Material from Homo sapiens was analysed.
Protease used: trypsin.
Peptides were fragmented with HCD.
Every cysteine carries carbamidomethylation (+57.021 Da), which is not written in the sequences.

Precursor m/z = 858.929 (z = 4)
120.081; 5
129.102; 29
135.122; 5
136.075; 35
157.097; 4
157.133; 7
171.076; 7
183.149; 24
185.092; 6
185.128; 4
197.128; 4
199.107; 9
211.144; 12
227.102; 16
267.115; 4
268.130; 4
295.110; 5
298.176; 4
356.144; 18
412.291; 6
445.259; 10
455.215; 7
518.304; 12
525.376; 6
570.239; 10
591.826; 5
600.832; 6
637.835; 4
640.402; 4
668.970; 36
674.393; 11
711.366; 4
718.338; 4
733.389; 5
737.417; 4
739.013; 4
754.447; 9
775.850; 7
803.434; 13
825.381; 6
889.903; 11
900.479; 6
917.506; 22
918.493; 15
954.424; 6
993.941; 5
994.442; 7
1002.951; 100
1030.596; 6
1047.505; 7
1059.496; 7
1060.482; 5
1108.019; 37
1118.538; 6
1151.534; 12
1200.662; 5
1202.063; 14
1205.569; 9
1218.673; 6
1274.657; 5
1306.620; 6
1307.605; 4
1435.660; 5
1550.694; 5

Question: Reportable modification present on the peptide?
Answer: None to report.

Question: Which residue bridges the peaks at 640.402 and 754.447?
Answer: Measured gap 114.045 versus residue mass 114.043: a match to asparagine (N).

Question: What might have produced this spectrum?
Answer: ALKVLDNYLTSPLPEEVDETSAEDEGVSQRK (confidence 99%)

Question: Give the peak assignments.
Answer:
129.102  y1-18
136.075  imm Y
157.097  internal GV
157.133  a2
183.149  internal PL-28
185.092  internal SP
185.128  b2
199.107  internal PE-28
211.144  internal PL
227.102  internal PE
298.176  internal SPL
356.144  internal PEE
412.291  b4
455.215  internal PEEV
518.304  y4
525.376  b5
570.239  internal PEEVD
600.832  b11-18(2+)
640.402  b6
668.970  y18(3+)
674.393  y6
718.338  y13(2+)
737.417  b7-17
739.013  y20(3+)
754.447  b7
775.850  y14(2+)
803.434  y7
825.381  y15(2+)
889.903  y16(2+)
900.479  b8-17
917.506  b8
954.424  y17(2+)
993.941  y18-18(2+)
994.442  y18-17(2+)
1002.951  y18(2+)
1030.596  b9
1047.505  y9
1059.496  y19(2+)
1108.019  y20(2+)
1118.538  y10
1151.534  y21(2+)
1200.662  b11-18
1202.063  y22(2+)
1205.569  y11
1218.673  b11
1306.620  y12
1435.660  y13
1550.694  y14